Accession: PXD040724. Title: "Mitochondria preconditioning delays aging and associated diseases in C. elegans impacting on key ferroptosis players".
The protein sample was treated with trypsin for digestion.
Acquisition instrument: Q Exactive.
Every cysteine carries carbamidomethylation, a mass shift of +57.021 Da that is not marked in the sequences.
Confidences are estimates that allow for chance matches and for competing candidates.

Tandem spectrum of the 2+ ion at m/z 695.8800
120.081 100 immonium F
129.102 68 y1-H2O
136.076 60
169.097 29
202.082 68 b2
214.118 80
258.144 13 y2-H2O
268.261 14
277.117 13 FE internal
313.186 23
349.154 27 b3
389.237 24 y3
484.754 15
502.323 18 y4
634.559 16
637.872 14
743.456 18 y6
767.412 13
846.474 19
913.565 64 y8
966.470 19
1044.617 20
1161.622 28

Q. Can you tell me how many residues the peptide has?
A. 12 residues long.

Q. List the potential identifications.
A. SNFEGLIQILEK
Confidence: near certain, 99%
Competing matches: n/a

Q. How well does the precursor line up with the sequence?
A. That is an error of -3.5 ppm, since the calculated m/z is 695.8825.